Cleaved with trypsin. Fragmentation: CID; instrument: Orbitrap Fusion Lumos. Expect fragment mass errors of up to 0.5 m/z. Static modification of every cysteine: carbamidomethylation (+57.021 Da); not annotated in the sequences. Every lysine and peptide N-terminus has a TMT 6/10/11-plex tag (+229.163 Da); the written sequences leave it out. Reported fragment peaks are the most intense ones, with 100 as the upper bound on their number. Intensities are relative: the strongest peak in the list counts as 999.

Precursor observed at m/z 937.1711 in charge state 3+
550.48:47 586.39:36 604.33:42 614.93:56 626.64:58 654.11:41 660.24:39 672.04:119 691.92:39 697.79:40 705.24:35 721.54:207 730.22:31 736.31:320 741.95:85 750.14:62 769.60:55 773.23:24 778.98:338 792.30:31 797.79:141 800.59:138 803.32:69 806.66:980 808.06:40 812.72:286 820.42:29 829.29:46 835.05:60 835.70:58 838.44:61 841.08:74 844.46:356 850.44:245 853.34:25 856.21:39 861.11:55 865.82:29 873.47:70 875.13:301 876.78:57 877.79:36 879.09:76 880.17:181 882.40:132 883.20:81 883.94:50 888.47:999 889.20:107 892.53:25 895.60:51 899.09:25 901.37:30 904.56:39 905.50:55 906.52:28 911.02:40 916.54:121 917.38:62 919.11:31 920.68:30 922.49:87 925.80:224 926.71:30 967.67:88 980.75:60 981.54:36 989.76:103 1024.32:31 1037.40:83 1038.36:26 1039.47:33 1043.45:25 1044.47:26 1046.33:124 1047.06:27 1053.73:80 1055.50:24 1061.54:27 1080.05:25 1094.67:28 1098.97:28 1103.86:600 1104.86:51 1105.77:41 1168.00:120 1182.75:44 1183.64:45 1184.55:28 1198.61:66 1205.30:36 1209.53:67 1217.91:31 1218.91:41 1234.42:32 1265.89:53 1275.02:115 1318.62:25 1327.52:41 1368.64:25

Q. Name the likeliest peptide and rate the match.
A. LAQAKEENVGLHQTLDQTLNE
How sure: 99%
Also possible: none found

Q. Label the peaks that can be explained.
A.
m/z 604.33: y5
m/z 1061.54: y9
m/z 1368.64: y12
m/z 672.04: b8++
m/z 721.54: b9++
m/z 806.66: b11++
m/z 875.13: b12++
m/z 989.76: b14++
m/z 1046.33: b15++
m/z 1103.86: b16++
m/z 736.31: b16+++
m/z 1168.00: b17++
m/z 778.98: b17+++
m/z 812.72: b18+++
m/z 1275.02: b19++
m/z 850.44: b19+++
m/z 888.47: b20+++
m/z 916.54: y8-NH3
m/z 917.38: y8-NH3 isotope

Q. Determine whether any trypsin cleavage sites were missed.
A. Missed cleavages: 1; C-terminal to K5.

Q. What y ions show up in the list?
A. y5, y9 and y12.